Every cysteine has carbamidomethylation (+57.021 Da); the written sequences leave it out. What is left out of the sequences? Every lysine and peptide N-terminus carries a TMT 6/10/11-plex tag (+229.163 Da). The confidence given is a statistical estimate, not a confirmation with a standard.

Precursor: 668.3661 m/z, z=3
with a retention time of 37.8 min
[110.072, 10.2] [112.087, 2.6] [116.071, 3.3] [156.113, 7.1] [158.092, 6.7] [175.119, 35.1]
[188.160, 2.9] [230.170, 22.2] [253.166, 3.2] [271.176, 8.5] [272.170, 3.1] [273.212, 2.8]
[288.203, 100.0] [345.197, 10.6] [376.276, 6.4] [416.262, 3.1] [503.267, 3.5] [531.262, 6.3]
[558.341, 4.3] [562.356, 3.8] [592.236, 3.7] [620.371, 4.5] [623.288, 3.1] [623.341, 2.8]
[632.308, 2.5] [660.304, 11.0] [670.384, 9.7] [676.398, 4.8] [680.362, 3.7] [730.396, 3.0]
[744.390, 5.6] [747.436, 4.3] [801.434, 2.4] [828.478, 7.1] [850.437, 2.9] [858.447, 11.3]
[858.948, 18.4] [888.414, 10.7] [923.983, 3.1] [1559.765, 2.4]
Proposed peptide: DGEEIDKNQIN[+0.9840]IR (0.99)
Modified residues: deamidation on N11 | Chemical formula: C79[13C]8H145N21[15N]2O30 | Precursor error: +1.4 ppm | Bonds covered: 10 of 12 | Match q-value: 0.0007 | Protein's organism: Mus musculus | Observed mass: 2002.076 Da
Fragment assignments: y2 = 288.203, y1 = 175.119, cleaved tag = 230.170, b11++ isotope = 858.948, b11++ = 858.447, b4 = 660.304, b6 = 888.414, b1 = 345.197, y2-NH3 = 271.176, y1-NH3 = 158.092, b3 = 531.262, b9++ = 744.390, y7++ = 558.341, b8++ = 680.362, a3 = 503.267, b7++ = 623.341, imm R-NH3 = 112.087, a4 = 632.308, y11++ = 801.434

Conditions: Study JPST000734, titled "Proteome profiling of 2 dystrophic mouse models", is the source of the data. Source organism: Mus musculus. Sample details: strain: C57BL/6 background; material: tibialis anterior muscle; health: mixed: healthy and Duchenne muscular dystrophy models; time: 16 weeks of age; multiplexed genotypes: wild type, mdx, mdx52 (3 mice each); fraction: IEF fraction 19. The proteins had been digested by trypsin. Mass spectrometer Q Exactive, fragmentation HCD.